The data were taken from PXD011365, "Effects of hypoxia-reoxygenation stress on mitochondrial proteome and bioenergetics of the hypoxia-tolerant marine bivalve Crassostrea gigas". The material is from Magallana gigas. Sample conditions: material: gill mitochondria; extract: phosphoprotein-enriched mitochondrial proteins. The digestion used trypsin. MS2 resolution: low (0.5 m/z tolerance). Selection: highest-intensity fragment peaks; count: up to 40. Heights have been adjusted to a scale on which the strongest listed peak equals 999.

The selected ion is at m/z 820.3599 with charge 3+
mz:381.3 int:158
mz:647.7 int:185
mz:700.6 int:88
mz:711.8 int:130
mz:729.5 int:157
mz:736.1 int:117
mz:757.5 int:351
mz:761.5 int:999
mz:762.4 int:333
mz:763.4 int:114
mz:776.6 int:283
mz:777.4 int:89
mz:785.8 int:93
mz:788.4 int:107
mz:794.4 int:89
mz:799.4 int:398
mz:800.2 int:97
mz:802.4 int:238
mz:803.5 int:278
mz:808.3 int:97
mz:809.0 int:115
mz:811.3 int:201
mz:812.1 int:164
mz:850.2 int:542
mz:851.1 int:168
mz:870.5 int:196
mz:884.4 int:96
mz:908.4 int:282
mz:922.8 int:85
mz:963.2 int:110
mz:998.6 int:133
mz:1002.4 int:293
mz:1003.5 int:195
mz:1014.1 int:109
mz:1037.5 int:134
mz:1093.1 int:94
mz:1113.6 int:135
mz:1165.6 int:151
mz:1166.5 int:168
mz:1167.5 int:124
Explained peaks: y7 at 761.5 | y7(2+) at 381.3 | y8 +M[Oxidation] at 908.4 | y9 +E at 1037.5 | y10 +E at 1166.5 | y12(2+) +YQ at 729.5 | b7 at 788.4 | b9 +DV at 1002.4 | b10 +Y at 1165.6 | b12(2+) +QE at 711.8 | b13(2+) +E at 776.6 | b14(2+) +M[Oxidation] at 850.2 | b16(2+) +PE at 963.2 | y11(2+) or b11(2+) at 647.7 | y7+i at 762.4 | b9+i at 1003.5 | y10+i at 1167.5
Assignment: SDVVHSYDVYQEEM[Oxidation]PETGTTR - 0.90
Modified residues: oxidation on M14 | Formula: C103H155N27O41S | Precursor error: -0.6 ppm | Share of listed intensity explained: 55% | Bonds covered: 8 of 20 | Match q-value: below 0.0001 | From protein: LIM domain and actin-binding protein 1 (CGI_10012729, K1QT91) | Measured neutral mass: 2458.058 Da